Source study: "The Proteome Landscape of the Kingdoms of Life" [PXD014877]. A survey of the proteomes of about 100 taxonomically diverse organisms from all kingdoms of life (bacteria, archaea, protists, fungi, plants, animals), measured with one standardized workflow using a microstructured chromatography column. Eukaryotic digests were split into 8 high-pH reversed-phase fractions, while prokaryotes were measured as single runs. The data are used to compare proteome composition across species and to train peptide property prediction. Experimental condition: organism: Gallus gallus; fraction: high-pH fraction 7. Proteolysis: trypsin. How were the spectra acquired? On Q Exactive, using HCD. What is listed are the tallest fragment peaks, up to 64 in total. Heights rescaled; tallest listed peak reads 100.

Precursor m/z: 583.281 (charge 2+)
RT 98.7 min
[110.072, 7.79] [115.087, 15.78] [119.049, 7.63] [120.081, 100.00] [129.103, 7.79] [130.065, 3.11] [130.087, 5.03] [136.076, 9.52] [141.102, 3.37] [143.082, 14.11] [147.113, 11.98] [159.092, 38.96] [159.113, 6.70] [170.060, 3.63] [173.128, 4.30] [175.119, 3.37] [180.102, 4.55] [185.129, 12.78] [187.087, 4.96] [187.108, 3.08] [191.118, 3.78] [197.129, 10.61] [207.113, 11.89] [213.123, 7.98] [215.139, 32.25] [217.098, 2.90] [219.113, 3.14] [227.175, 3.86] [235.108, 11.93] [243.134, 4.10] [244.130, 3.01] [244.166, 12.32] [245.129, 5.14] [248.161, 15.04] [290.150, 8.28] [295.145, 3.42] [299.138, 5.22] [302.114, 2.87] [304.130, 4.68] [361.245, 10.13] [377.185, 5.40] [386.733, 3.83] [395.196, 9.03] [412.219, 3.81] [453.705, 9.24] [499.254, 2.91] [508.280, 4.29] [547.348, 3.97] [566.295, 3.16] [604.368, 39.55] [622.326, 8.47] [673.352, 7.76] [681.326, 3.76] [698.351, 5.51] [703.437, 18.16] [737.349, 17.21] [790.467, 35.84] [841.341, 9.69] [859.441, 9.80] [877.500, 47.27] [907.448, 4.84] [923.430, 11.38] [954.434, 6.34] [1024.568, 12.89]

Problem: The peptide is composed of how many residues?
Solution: The peptide has 9 residues.

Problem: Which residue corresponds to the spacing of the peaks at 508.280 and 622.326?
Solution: The spacing comes out at 114.046. That corresponds to asparagine (N), residue mass 114.043.

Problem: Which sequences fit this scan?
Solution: ELWDNIM[+15.9949]TK (confidence 99%)

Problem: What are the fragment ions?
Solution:
159.092: Imm-W
215.139: a2
737.349: y6
248.161: y2
147.113: y1
923.430: y7
453.705: y7-NH3^2
395.196: y3
622.326: y5
129.103: y1-H2O
673.352: y6-CH4SO
377.185: y3-H2O
130.087: y1-NH3
508.280: y4
243.134: b2